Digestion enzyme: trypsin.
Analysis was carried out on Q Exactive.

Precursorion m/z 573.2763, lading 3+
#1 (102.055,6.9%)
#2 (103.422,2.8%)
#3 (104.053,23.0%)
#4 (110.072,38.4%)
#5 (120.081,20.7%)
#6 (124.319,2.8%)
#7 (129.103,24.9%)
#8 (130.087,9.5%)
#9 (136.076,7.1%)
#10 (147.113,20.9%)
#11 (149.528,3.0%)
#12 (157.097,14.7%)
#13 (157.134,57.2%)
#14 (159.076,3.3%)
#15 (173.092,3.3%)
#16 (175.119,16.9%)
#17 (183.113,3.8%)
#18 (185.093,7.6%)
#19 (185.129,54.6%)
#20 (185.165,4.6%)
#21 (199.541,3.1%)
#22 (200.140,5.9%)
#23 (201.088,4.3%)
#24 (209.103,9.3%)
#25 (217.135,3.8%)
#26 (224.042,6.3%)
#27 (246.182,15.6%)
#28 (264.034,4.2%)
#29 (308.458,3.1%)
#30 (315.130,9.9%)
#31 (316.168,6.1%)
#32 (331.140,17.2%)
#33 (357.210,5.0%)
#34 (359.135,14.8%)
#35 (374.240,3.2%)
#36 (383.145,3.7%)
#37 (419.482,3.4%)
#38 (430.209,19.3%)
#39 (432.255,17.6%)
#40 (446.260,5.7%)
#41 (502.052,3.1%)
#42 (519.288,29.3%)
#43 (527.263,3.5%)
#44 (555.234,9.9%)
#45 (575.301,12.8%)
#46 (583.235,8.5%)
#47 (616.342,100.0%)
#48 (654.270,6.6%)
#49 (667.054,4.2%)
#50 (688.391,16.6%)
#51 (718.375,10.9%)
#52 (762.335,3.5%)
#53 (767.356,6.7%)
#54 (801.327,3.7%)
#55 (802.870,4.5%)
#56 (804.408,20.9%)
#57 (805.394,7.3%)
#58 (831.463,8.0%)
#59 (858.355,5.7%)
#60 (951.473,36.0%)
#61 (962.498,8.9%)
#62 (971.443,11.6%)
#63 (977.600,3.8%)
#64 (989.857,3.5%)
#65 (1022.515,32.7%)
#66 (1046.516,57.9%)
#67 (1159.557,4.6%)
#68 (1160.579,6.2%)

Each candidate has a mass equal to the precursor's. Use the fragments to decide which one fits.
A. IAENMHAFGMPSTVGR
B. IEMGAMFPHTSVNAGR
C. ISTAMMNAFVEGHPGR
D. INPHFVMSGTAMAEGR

(A)
How many b and y ions match? 12 for A, 2 for B, 2 for C and 2 for D.

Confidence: 0.99
Assignments: y6 (616.342); a2 (157.134); b2 (185.129); immonium H (110.072); y9 (951.473); y10 (1022.515); y5 (519.288); internal VG-CO (129.103); immonium M (104.053); y8 (804.408); immonium F (120.081); y4 (432.255); y1 (175.119); internal VG (157.097); b9 (971.443); internal AEN (315.130); internal HA (209.103); internal PS (185.093); immonium E (102.055); b7 (767.356); y11 (1159.557); y15^2 (802.870); internal AE (201.088); internal AE-CO (173.092)